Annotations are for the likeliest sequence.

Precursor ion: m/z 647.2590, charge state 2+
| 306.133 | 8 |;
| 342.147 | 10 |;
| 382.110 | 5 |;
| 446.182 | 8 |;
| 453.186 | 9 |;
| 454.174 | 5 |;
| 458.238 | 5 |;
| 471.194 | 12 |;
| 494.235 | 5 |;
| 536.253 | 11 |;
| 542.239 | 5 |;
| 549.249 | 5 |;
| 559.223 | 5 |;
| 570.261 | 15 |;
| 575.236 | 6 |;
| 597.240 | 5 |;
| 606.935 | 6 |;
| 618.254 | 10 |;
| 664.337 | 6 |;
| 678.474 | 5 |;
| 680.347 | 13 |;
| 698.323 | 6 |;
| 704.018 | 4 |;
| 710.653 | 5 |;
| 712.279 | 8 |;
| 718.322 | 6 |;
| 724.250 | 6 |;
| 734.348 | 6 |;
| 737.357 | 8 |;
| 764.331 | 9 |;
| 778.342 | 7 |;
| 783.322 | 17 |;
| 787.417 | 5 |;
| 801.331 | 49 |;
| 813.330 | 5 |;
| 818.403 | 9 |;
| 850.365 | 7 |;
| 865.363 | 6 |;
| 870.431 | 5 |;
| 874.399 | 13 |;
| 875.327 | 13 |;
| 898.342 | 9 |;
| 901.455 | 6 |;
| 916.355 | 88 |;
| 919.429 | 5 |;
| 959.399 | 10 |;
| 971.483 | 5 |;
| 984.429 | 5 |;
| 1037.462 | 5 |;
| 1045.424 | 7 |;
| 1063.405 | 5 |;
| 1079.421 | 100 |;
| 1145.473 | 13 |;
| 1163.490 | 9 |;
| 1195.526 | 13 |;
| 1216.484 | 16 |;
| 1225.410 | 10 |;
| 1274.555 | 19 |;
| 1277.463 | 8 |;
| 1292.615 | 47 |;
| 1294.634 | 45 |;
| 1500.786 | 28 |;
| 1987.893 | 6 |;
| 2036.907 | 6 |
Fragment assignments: 342.147: y_2, 382.110: internal YDC, 453.186: y_3-H2O, 471.194: y_3, 494.235: internal QVEH, 570.261: y_4, 698.323: y_5, 724.250: b_6, 783.322: y_6-H2O, 801.331: y_6, 898.342: y_7-H2O, 916.355: y_7, 1079.421: y_8
First choice: DVYDCQVEHW - very high
Mods: none
Elemental formula: C57H76N14O19S
Error: -7.5 ppm
Intensity explained: 41%
Bonds covered: 7 of 9
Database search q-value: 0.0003
Protein: HLA class II histocompatibility antigen, DO alpha chain (HLA-DOA, P06340)
Protein's organism: Homo sapiens
Residues the ladder does not order: D1-V2, H9-W10

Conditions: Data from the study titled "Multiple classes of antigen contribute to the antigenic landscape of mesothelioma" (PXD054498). Sample origin: Homo sapiens. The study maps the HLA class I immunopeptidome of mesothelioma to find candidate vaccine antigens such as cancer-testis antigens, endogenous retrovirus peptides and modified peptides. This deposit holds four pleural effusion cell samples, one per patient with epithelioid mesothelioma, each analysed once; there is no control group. Conditions of this sample: material: pleural effusion cells; clinical group: epithelioid malignant pleural mesothelioma; extract: HLA class I peptides (W6/32 immunoprecipitation). Undigested sample; no protease applied. Instrument | Bruker Daltonics timsTOF series.